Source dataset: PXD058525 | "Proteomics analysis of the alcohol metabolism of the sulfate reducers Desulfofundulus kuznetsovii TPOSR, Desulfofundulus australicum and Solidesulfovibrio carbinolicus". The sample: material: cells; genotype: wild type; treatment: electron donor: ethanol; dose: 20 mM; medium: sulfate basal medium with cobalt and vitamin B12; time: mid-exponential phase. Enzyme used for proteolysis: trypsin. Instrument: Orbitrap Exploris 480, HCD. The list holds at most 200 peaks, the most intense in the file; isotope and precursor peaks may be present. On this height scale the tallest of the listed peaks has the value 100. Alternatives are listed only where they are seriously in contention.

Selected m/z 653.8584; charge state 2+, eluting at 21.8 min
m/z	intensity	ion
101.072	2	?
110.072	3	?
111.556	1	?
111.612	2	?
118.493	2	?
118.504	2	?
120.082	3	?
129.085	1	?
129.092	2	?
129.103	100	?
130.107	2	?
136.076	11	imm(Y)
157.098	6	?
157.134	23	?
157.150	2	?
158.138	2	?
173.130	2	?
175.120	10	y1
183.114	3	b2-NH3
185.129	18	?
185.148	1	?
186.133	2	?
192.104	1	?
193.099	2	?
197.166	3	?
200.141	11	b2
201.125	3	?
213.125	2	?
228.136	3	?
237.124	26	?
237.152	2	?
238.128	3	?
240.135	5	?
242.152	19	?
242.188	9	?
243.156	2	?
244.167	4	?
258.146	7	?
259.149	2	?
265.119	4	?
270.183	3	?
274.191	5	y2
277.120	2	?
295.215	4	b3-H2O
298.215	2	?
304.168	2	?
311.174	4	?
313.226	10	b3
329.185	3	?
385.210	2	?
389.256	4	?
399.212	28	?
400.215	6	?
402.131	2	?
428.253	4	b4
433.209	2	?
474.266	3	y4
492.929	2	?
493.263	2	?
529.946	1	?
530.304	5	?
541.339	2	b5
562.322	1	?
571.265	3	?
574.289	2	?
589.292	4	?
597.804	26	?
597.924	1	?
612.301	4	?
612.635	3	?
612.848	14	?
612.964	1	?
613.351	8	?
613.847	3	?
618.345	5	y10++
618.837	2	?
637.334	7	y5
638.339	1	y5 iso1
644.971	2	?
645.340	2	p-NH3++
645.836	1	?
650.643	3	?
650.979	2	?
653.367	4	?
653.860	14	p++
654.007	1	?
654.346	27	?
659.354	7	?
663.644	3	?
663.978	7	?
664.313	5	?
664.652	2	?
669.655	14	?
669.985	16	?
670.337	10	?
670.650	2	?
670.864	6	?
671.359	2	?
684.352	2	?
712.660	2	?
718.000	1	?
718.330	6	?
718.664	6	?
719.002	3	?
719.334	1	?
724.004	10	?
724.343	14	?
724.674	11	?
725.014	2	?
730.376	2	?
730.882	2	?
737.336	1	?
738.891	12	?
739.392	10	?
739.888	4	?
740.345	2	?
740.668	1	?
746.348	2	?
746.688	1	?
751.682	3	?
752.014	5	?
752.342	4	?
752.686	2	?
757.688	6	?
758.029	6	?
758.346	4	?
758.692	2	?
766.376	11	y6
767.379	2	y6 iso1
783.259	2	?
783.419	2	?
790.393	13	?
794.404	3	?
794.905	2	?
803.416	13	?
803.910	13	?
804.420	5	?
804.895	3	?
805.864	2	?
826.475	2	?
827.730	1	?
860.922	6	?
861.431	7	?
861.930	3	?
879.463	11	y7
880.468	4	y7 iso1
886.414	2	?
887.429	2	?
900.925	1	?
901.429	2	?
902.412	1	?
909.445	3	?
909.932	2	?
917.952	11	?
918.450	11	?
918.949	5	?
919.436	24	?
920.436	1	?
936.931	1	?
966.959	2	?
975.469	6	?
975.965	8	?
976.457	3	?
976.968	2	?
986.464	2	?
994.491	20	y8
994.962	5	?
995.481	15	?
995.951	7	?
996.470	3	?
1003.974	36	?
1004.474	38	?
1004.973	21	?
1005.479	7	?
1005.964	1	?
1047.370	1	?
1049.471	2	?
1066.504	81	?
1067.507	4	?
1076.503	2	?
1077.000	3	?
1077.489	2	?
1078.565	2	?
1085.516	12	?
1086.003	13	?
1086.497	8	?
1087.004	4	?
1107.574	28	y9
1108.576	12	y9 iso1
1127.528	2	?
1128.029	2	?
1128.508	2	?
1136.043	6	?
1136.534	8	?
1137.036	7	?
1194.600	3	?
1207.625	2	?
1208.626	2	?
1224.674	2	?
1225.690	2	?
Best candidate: AKLDLEYAEVR
Assignment confidence: high, 99%
Not ruled out: none found
PTMs: none | Chemical formula: C58H95N15O19 | Calculated mass: 1305.6929 Da | Backbone bonds with an ion: 9 of 10 | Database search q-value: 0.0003 | Protein match: Efflux RND transporter periplasmic adaptor subunit (C3Y92_04845, A0A4P6HIG8) | Position in protein: 164-174 | Order not shown by the fragments: A8-E9
Likely interfering peptide: IKFEMEQNLR [z=2] - b2 242.188, b3 389.256, y4 530.304, y5 659.354, y6 790.393, y7 919.436, y8 1066.504, y9 1194.600